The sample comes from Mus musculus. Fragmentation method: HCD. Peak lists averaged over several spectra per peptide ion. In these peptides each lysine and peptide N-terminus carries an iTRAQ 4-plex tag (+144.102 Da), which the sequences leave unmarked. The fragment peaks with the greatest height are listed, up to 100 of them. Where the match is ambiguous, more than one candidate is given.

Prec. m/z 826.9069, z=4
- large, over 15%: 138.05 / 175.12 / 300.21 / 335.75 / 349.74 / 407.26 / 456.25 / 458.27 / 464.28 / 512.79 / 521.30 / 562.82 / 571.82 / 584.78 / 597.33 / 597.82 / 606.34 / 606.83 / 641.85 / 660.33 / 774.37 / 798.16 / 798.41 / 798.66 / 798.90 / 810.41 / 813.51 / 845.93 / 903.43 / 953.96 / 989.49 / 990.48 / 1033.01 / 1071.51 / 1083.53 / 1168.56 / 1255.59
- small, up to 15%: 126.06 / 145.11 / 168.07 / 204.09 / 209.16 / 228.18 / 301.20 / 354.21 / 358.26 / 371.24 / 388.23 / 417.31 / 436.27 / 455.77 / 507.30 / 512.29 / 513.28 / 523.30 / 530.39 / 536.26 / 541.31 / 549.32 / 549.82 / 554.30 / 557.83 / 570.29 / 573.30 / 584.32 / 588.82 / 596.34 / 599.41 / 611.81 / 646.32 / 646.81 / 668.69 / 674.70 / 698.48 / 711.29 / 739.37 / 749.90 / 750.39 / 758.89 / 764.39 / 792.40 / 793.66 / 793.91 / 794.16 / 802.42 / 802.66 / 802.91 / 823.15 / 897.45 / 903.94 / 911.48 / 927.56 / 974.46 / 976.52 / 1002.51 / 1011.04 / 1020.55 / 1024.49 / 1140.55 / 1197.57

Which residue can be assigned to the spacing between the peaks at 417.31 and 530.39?
With a residue mass of 113.08, leucine or isoleucine (L/I) matches the gap of 113.08.

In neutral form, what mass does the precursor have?
3303.598 Da; that is (m/z − 1.00728) times 4.

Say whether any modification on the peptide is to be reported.
Yes: phosphorylation on S3.

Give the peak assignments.
458.27: y(4)
407.26: b(5)-H3PO4++
521.30: b(7)-H3PO4++
1168.56: y(11)
845.93: y(14)++
1033.01: y(18)++
584.78: y(11)++
464.28: b(6)-H3PO4++
1071.51: y(10)
300.21: b(3)-H3PO4++
1255.59: y(12)
989.49: y(17)++
953.96: y(16)++
774.37: y(7)
903.43: y(8)
349.74: b(4)-H3PO4++
571.82: b(8)-H3PO4++
813.51: b(5)-H3PO4
175.12: y(1)
660.33: y(6)
456.25: b(5)++
1083.53: y(19)++
145.11: intact tag
974.46: y(9)
570.29: b(7)++
927.56: b(6)-H3PO4
758.89: b(12)-H3PO4++
802.91: precursor-H3PO4++++ iso2
764.39: y(13)++
802.66: precursor-H3PO4++++ iso1
530.39: b(2)
698.48: b(4)-H3PO4
573.30: y(5)
599.41: b(3)-H3PO4
523.30: internal YKS
371.24: y(3)
1197.57: y(21)++
802.42: precursor-H3PO4++++
1140.55: y(20)++
536.26: y(10)++
1024.49: y(18)-NH3++
611.81: b(8)-H2O++
976.52: b(14)-H3PO4++
417.31: b(1)
354.21: y(3)-NH3
209.16: b(1)++
436.27: internal YK
911.48: b(5)

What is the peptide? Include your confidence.
KLS[Phospho]VDNNTSATDYKSPPAENSDSPVR - 99%